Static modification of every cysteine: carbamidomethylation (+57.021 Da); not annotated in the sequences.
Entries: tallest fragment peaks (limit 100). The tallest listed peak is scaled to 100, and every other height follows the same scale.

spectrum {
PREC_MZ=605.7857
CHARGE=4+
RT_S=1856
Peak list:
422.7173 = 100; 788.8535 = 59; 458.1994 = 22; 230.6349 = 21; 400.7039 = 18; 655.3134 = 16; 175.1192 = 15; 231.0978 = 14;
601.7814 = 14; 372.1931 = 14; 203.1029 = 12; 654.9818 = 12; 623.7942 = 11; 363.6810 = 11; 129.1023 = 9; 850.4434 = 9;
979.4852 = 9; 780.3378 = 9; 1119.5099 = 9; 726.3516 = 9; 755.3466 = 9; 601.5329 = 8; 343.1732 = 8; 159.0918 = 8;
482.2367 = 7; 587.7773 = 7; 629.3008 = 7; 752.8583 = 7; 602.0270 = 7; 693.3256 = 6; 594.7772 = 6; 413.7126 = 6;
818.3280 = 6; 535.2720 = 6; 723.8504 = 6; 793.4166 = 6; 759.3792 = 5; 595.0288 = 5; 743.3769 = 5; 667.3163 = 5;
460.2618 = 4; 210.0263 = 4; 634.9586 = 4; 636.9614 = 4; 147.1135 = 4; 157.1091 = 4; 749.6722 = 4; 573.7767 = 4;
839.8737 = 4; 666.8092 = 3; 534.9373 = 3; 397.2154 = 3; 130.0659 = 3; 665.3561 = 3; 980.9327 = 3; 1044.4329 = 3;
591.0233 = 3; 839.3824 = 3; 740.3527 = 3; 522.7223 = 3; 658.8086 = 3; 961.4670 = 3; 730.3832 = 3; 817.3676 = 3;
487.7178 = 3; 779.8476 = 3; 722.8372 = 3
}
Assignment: RADDTSGDRSIWTDTPADRER
P(correct): 0.99
Modifications: none
Formula: C97H154N34O39
Share of listed intensity explained: 70%
Bonds covered: 10 of 20
Source protein: GPALPP motifs-containing protein 1 (GPALPP1, Q8IXQ4)
Position in protein: 212-232
Protein's organism: Homo sapiens
Neutral mass: 2419.114 Da
Fragment matches:
157.1091 y1-H2O
159.0918 Imm-W
175.1192 y1
230.6349 y3^2
343.1732 b3
363.6810 y6-NH3^2
372.1931 y6^2
413.7126 y7-H2O^2
422.7173 y7^2
458.1994 b4
460.2618 y3
487.7178 b9^2
522.7223 b10-NH3^2
534.9373 y13^3
535.2720 y13^3 isotope
587.7773 b11^2
601.5329 p-NH3^4
601.7814 p-NH3^4 isotope
602.0270 p-NH3^4 2nd isotope
623.7942 y10^2
629.3008 y5-NH3
654.9818 y17^3
655.3134 y17^3 isotope
693.3256 y18^3
723.8504 y12^2
726.3516 y6-NH3
743.3769 y6
755.3466 y20^3
779.8476 b14-H2O^2
780.3378 b14-NH3^2
788.8535 b14^2
818.3280 b8
839.3824 b15^2
980.9327 b18^2
1044.4329 b10-NH3

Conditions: Sample from Homo sapiens. Sample details: clinical group: histologically normal; time: fetal; material: ovary; extract: basic reversed-phase peptide fractionation; method: basic reversed-phase fractionation, LTQ Orbitrap Elite; fraction: 20. For digestion, trypsin was used. Fragmentation type: HCD.